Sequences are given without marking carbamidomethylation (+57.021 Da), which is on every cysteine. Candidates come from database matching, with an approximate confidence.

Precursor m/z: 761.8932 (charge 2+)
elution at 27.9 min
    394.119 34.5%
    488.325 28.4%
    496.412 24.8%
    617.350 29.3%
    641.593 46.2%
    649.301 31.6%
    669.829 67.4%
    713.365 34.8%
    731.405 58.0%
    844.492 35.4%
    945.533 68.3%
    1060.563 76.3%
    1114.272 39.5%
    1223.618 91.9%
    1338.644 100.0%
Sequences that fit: {"ALDYDTLNENVKK": "very strong, 99%"}
Mods: none | Chemical formula: C66H107N17O24 | Mass error: +2.9 ppm | Bonds covered: 8 of 12 | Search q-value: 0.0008 | Source protein: Glutamate--glyoxylate aminotransferase 1 (GGAT1, Q9LR30) | Species: Arabidopsis thaliana | Observed mass: 1521.772 Da | Order taken from the database: A1-L2, N10-K13
Assignments: 1338.644 = y11+; 1223.618 = y10+; 1060.563 = y9+; 945.533 = y8+; 669.829 = y11++; 731.405 = y6+; 844.492 = y7+; 617.350 = y5+; 488.325 = y4+

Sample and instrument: The biological material was derived from Arabidopsis thaliana. Experimental condition: strain: Col-0; time: 2.5 weeks growth; medium: soil, 16 hour photoperiod. Peptides were generated by digestion with trypsin. Run on Q Exactive.